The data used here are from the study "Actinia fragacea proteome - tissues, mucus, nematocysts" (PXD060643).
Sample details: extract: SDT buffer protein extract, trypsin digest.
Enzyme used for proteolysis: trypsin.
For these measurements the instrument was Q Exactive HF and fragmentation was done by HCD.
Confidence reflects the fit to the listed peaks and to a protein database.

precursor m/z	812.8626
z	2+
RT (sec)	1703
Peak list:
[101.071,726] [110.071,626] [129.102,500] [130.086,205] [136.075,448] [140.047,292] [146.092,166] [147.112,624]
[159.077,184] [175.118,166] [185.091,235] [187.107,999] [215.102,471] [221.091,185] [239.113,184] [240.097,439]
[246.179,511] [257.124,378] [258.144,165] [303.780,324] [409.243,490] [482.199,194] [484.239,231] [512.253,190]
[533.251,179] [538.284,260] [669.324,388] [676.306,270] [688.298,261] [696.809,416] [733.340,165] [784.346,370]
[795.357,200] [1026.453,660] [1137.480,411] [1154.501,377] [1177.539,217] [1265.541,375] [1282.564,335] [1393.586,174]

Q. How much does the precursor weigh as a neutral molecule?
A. 1623.711 Da, the result of (m/z minus 1.00728) times 2.

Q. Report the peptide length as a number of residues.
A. 13 amino acid residues.

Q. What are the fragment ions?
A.
Imm-Q	101.071
y1-H2O	129.102
y1-NH3	130.086
Imm-Y	136.075
y1	147.112
a2	187.107
b2	215.102
y2	246.179
internal QQ	257.124
y3	409.243
y4	538.284
y5	669.324
y11-H2O++	696.809
y6	784.346
y8	1026.453
y9-NH3	1137.480
y9	1154.501
y10-NH3	1265.541
y10	1282.564
y11-NH3	1393.586

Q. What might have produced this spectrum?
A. DVQQQNQDMEYVK
ID confidence: 0.99

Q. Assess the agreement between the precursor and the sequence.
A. -5.7 ppm, based on a calculated m/z of 812.8672.